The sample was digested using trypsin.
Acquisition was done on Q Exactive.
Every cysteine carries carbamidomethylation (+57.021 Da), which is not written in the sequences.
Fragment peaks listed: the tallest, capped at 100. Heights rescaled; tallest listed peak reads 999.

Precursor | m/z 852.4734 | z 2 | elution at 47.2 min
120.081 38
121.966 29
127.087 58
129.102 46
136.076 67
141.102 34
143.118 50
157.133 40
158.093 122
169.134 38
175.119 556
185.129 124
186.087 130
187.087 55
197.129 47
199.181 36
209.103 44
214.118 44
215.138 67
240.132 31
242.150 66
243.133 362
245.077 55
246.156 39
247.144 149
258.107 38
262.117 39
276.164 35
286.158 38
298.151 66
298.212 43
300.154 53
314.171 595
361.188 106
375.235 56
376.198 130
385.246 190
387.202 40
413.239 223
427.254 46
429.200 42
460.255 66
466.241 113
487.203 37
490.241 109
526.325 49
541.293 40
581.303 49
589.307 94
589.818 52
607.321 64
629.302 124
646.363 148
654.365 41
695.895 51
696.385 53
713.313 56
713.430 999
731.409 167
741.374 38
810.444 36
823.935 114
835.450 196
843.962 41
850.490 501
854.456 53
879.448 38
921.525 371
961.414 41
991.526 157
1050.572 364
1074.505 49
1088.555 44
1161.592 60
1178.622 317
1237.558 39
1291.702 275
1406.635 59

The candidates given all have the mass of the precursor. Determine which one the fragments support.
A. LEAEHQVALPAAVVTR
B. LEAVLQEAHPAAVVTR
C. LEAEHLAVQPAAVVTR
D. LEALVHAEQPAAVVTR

Choice B (LEAVLQEAHPAAVVTR). b and y ions with a match: 10 for A, 19 for B, 10 for C and 14 for D.

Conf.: almost certain, 99%
Ions assigned: y1-NH3 (158.093) | y1 (175.119) | internal-AH (209.103) | a2 (215.138) | internal-PAA (240.132) | internal-LQ (242.150) | b2 (243.133) | internal-QE (258.107) | y2 (276.164) | internal-EAV (300.154) | b3 (314.171) | y3 (375.235) | a4 (385.246) | b4 (413.239) | b5 (526.325) | y11-NH3++ (581.303) | y11++ (589.818) | b12-NH3++ (607.321) | y12++ (646.363) | y13++ (695.895) | y7 (713.430) | y14++ (731.409) | precursor-NH3++ (843.962) | y8 (850.490) | b8 (854.456) | y9 (921.525) | b9 (991.526) | y10 (1050.572) | y11-NH3 (1161.592) | y11 (1178.622) | y12 (1291.702)